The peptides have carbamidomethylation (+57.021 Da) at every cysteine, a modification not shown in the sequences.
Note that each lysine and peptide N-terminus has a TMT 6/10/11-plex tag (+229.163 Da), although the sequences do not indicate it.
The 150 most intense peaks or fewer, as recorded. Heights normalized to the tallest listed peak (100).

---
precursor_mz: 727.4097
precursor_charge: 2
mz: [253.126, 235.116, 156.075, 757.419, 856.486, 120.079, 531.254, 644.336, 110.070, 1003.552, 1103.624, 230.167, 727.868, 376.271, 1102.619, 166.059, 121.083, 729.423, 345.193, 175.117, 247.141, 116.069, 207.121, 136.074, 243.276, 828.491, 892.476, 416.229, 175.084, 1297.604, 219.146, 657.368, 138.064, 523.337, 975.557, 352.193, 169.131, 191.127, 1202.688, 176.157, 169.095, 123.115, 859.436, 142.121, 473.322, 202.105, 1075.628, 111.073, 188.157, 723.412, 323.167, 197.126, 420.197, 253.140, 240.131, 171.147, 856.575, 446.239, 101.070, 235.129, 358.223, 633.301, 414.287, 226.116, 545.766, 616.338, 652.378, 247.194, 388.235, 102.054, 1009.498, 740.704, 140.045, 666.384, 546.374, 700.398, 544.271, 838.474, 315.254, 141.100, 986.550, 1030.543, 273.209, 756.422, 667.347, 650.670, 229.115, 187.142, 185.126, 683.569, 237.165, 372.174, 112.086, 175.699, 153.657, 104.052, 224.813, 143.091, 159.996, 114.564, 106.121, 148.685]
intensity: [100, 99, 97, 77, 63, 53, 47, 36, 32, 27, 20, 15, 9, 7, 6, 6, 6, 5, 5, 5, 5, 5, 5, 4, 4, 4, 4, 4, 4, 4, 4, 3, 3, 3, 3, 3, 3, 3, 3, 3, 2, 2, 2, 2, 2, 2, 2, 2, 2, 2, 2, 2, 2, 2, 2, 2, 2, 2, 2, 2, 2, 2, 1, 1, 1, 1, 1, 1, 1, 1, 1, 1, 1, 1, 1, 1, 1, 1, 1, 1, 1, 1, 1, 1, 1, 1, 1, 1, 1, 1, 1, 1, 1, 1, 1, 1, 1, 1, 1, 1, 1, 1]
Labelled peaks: 156.075 (y_1 +H); 253.126 (y_2 +P); 352.193 (y_3 +V); 345.193 (b_1 +D); 416.229 (b_2 +A); 531.254 (b_3 +D); 644.336 (b_4 +I); 757.419 (b_5 +L); 856.486 (b_6 +V); 1003.552 (b_7 +F); 1102.619 (b_8 +V); 138.064 (y_1-H2O); 235.116 (y_2-H2O); 838.474 (b_6-H2O); 388.235 (a_2); 616.338 (a_4); 729.423 (a_5); 828.491 (a_6); 975.557 (a_7); 169.131 (int. VP-CO); 197.126 (int. VP); 219.146 (int. VF-CO); 229.115 (int. DI); 247.141 (int. VF); 110.070 (immonium H); 120.079 (immonium F); 230.167 (cleaved tag); 111.073 (immonium H isotope); 121.083 (immonium F isotope)
Best match: DADILVFVVPH
Est. probability: 90%
Calculated monoisotopic mass: 1452.8180 Da | Explained intensity: 81% | Bonds covered: 10 of 10 | From protein: Glycerol-3-phosphate dehydrogenase [NAD(+)] (NEMVEDRAFT_v1g211642, A7SFV6) | Position in protein: 89-99 | Species: Nematostella vectensis | Observed mass: 1452.805 Da | Termini: one end was not made by the enzyme | Order not fixed by the main ion series: none

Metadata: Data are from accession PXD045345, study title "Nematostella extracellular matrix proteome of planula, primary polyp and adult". This sample is of Nematostella vectensis origin. Recorded for this sample: material: decellularized mesoglea (extracellular matrix). Proteins were digested with trypsin. Analysis was carried out on Q Exactive.